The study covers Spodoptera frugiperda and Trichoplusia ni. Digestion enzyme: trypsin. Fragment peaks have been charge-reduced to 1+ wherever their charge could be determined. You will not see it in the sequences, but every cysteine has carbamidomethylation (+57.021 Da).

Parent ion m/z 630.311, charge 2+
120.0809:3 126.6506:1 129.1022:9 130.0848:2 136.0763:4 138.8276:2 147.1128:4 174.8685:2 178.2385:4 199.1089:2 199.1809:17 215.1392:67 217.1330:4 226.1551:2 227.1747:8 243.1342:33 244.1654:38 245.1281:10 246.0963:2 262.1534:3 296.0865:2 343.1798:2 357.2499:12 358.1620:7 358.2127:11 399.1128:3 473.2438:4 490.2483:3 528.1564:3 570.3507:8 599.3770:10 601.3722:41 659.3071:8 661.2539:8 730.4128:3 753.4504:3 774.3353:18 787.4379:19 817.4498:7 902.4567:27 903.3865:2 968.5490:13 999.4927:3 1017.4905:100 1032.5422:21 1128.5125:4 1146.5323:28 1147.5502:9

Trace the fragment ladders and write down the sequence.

Precursor m/z 630.311 at 2+ works out to 1258.607 Da neutral mass.

The y series goes from the C-terminus, and its starting value is water plus a proton (19.018):
y1 147.1128: +128.0950 = K
y2 244.1654: +97.0526 = P
y3 357.2499: +113.0845 = L/I
y5 601.3722: +244.1223 = a gap that could be F + P, or L/I + M
y6 730.4128: +129.0406 = E
y7 787.4379: +57.0251 = G
y8 902.4567: +115.0188 = a mass that would fit D
y9 1017.4905: +115.0338 = D
y10 1146.5323: +129.0418 = E
Delta mass, final y ion to intact peptide (MH+): 113.08 = L/I

We read the b series from the N-terminus, starting from a proton (1.007):
b2 243.1342: +242.1269 = a gap that could be E + L/I, or K + N
b3 358.1620: +115.0278 = D

From these steps alone: LED{115.0188}GE{244.1223}LPK. L stands for leucine or isoleucine, which have the same mass.

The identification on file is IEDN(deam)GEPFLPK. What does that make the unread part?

N(deam) weighs 115.027, for the gap of 115.0188.
PF weighs 244.121, for the gap of 244.1223.
Peptide mass: 1258.608 Da (calculated).

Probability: 99%
Matched peaks: {"y(1)": 147.1128, "y(2)": 244.1654, "y(3)": 357.2499, "y(5)": 601.3722, "y(6)": 730.4128, "y(7)": 787.4379, "y(8)": 902.4567, "y(9)": 1017.4905, "y(10)": 1146.5323, "b(2)": 243.1342, "b(3)": 358.1620, "y(1)-H2O": 129.1022, "y(1)-NH3": 130.0848, "y(2)-H2O": 226.1551, "y(10)-H2O": 1128.5125, "a(2)": 215.1392, "internal PF-CO": 217.1330, "internal PF": 245.1281, "internal PFL": 358.2127, "immonium F": 120.0809}